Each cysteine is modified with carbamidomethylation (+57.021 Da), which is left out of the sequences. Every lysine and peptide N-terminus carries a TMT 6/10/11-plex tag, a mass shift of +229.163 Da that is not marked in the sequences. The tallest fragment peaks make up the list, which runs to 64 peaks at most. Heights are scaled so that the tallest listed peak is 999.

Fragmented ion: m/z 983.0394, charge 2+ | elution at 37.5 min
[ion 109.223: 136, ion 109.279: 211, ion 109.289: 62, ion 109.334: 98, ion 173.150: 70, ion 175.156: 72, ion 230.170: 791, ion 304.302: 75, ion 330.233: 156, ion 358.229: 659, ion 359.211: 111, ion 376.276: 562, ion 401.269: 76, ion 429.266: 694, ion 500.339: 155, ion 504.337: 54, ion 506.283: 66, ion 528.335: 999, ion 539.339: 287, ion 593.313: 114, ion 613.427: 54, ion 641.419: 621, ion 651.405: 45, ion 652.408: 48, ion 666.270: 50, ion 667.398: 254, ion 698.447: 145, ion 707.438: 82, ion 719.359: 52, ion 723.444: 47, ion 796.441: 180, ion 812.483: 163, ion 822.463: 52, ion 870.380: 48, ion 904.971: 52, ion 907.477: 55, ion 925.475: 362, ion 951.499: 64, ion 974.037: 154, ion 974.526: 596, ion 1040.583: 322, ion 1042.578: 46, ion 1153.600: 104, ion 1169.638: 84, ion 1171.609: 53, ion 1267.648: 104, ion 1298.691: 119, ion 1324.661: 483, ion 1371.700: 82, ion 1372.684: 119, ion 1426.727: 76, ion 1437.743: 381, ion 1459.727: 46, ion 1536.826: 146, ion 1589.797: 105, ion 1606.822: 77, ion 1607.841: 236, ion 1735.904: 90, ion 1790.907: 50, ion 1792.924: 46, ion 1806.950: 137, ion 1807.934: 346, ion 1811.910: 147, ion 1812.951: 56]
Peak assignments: 376.276: y1 +K, 539.339: y2 +Y, 667.398: y3 +Q, 796.441: y4 +E, 925.475: y5 +E, 1153.600: y7 +LD, 1267.648: y8 +N, 1324.661: y9 +G, 1437.743: y10 +I, 1607.841: y12 +AV, 358.229: b1 +Q, 429.266: b2 +A, 528.335: b3 +V, 641.419: b4 +I, 698.447: b5 +G, 812.483: b6 +N, 1169.638: b9 +LDE, 1298.691: b10 +E, 1426.727: b11 +Q, 1589.797: b12 +Y, 907.477: y5-18, 330.233: a1, 401.269: a2, 500.339: a3, 613.427: a4, 974.037: p-18^2+, 974.526: p-17^2+, 230.170: tag ion
Matches: {"QAVIGNLDEEQYK": 0.99}
Elemental formula: C81[13C]8H143N19[15N]2O28
Theoretical neutral mass: 1964.0621 Da
Matched intensity: 72%
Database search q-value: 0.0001
Measured neutral mass: 1964.064 Da
Order not shown by the fragments: L7-D8

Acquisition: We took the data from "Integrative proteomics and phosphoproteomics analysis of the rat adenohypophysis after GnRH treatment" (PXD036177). The sample was obtained from Rattus norvegicus. The protein sample was treated with trypsin for digestion. Spectra from Q Exactive HF, fragmentation method HCD.